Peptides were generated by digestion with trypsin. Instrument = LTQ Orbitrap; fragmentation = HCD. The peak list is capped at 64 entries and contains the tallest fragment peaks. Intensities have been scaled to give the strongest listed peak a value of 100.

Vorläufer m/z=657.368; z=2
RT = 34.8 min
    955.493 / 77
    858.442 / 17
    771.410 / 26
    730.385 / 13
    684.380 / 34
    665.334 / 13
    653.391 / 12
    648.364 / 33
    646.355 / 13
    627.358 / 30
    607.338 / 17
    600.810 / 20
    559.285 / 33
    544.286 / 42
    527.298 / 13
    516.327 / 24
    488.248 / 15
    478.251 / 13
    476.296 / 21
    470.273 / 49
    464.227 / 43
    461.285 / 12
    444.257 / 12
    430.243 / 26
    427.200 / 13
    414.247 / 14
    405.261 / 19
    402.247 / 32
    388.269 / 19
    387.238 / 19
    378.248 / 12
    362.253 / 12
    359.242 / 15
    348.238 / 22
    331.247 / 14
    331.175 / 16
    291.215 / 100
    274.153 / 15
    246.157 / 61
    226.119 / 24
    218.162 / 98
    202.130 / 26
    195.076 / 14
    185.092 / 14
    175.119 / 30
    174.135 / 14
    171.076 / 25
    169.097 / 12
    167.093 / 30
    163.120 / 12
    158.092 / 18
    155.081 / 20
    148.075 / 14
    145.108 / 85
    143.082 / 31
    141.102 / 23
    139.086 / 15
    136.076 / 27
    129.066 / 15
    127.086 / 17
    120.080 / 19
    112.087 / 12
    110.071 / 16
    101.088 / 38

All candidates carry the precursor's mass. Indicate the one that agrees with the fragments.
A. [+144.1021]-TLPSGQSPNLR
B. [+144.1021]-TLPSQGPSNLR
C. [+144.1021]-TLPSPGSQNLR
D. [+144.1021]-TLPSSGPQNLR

Answer D: [+144.1021]-TLPSSGPQNLR.

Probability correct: 99%
Matched peaks:
mz,ion
175.12,y1+
402.25,y3+
627.36,y5+
684.38,y6+
771.41,y7+
858.44,y8+
955.49,y9+
478.25,y9++
246.16,b1+
359.24,b2+
158.09,y1-NH3+
218.16,a1+
331.25,a2+
648.36,precursor-H2O++
112.09,immonium R-NH3
145.11,intact tag